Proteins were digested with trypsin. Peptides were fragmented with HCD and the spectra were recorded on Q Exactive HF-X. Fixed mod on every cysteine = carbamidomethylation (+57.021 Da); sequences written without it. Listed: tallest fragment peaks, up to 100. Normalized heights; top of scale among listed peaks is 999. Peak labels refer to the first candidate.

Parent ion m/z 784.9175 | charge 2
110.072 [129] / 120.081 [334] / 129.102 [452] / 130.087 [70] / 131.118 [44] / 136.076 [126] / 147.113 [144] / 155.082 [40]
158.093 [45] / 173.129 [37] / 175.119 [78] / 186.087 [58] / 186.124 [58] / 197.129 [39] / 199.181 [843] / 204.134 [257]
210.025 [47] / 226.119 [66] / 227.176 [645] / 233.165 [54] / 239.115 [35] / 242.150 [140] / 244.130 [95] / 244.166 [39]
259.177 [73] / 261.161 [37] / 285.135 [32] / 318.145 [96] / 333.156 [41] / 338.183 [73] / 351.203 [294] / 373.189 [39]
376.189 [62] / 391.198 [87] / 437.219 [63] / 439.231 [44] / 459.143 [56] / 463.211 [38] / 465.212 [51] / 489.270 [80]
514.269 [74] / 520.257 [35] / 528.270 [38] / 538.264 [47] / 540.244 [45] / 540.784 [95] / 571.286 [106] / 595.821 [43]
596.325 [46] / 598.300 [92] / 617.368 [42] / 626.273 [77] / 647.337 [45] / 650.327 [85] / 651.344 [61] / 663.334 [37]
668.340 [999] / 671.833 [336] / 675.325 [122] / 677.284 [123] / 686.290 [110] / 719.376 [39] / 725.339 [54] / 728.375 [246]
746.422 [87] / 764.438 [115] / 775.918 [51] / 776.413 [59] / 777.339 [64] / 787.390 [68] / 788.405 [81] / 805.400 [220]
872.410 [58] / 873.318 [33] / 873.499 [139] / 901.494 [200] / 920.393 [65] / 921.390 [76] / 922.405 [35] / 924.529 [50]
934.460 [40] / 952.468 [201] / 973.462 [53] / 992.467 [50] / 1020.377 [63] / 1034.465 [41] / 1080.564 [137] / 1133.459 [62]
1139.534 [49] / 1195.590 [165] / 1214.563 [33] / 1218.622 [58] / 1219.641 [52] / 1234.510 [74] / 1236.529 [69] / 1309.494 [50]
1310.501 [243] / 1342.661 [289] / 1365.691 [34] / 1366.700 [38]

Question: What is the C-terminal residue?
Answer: That is lysine (K).

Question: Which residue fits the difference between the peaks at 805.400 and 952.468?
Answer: Measured gap 147.068 versus residue mass 147.068: a match to phenylalanine (F).

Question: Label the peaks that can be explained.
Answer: [(668.34, "y6"), (199.18, "a2"), (227.18, "b2"), (129.10, "y1-H2O"), (671.83, "y11++"), (120.08, "immonium F"), (351.20, "y3"), (1342.66, "y11"), (204.13, "y2"), (728.38, "y12++"), (805.40, "y7"), (952.47, "y8"), (901.49, "b7"), (1195.59, "y10"), (147.11, "y1"), (873.50, "a7"), (1080.56, "y9"), (110.07, "immonium H"), (136.08, "immonium Y"), (764.44, "b6"), (571.29, "y5"), (318.15, "int(PGY)"), (540.78, "y9++"), (244.13, "int(DK)"), (598.30, "y10++"), (391.20, "int(FDK)"), (746.42, "b6-H2O"), (489.27, "b4"), (514.27, "y4"), (130.09, "y1-NH3"), (376.19, "int(LFD)"), (776.41, "parent-H2O++ M+1"), (186.12, "y2-H2O"), (1218.62, "b10"), (233.17, "int(LF-CO)"), (465.21, "int(PGYF)"), (775.92, "parent-H2O++"), (538.26, "int(FDKF)"), (617.37, "b5"), (155.08, "int(PG)"), (719.38, "y12-H2O++"), (1366.70, "b11 M+1"), (261.16, "int(LF)"), (1365.69, "b11"), (285.14, "int(FH)")]

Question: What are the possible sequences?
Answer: ILFDKFHPGYFGK
Conf.: 99%
Lower-ranked matches: none

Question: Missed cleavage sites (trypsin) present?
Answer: Uncut after K5; total 1.

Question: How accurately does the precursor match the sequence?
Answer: The theoretical value, m/z 784.9166, yields a relative error of +1.1 ppm.

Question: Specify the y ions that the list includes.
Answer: y1, y2, y3, y4, y5, y6, y7, y8, y9, y10, y11 and y12.